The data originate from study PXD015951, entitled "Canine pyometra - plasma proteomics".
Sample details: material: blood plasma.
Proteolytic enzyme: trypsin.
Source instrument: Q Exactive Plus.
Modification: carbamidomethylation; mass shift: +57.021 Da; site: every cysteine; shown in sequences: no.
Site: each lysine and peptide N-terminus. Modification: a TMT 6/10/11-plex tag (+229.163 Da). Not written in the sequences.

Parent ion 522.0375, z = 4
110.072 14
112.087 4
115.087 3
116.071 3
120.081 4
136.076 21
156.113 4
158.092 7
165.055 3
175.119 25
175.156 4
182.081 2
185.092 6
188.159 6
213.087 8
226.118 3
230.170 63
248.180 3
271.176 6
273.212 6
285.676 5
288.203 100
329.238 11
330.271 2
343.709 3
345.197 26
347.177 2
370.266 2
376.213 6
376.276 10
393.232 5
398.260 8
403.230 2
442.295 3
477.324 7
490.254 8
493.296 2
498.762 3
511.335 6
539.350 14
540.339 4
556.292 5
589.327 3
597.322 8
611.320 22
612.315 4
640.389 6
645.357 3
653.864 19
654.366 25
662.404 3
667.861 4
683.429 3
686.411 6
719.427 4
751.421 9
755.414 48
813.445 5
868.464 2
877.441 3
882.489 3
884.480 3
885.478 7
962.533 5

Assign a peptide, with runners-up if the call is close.
DPNHFRPAGLPDKY (almost certain)

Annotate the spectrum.
110.07 imm. H; 112.09 imm. R-NH3; 120.08 imm. F; 136.08 imm. Y; 182.08 y1; 226.12 internal PAG; 230.17 cleaved tag; 345.20 b1; 347.18 b4^2+; 376.21 y4^2+; 490.25 b6-NH3^2+; 498.76 b6^2+; 556.29 b3; 611.32 b9^2+; 654.37 y3; 667.86 b10^2+; 683.43 internal LPDK; 751.42 y4; 813.45 y12-H2O^2+